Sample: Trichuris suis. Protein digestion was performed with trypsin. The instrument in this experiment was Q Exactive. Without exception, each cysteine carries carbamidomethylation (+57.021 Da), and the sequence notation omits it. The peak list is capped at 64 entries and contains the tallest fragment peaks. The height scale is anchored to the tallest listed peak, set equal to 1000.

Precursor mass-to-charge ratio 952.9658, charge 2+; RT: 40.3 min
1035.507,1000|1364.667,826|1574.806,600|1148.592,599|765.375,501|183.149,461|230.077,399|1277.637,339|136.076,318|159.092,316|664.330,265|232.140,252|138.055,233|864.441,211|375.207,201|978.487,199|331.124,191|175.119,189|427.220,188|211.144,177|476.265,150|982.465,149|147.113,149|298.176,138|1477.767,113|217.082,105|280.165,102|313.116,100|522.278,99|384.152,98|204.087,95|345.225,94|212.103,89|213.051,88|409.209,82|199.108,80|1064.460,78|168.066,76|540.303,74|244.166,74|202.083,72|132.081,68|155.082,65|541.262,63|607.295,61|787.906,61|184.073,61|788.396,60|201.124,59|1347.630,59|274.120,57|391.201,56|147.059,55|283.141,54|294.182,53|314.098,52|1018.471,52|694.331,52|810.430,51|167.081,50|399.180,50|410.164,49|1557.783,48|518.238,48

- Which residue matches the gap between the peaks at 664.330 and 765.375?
  Spacing 101.045 -> threonine (T), residue mass 101.048.

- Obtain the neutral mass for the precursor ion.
  It is 1903.917 Da, since (m/z − 1.00728) × 2 gives that value.

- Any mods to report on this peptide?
  No.

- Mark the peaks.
  y1 at 175.12, internal-PI-CO at 183.15, internal-TP at 199.11, internal-IS at 201.12, a2 at 202.08, internal-PI at 211.14, b2-NH3 at 213.05, internal-DT at 217.08, b2 at 230.08, y2 at 232.14, internal-PIS-H2O at 280.17, internal-PIS at 298.18, b3-H2O at 313.12, b3-NH3 at 314.10, b3 at 331.12, y3 at 345.23, b4-H2O at 410.16, internal-DTPI at 427.22, y4 at 476.27, internal-PISEL at 540.30, b5 at 541.26, y6 at 664.33, y7 at 765.38, y15++ at 787.91, y8 at 864.44, y9 at 978.49, y10 at 1035.51, y11 at 1148.59, y12 at 1277.64, y13-NH3 at 1347.63, y13 at 1364.67, y15-NH3 at 1557.78, y15 at 1574.81

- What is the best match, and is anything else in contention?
  NDTPISELGNVTGMMIGR (almost certain, 99%)

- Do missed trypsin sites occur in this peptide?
  None.

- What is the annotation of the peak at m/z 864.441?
  That's y8 at m/z 864.441, in other words the last 8 residues (VTGMMIGR), charge 1+.

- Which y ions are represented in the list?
  y1, y2, y3, y4, y6, y7, y8, y9, y10, y11, y12, y13 and y15.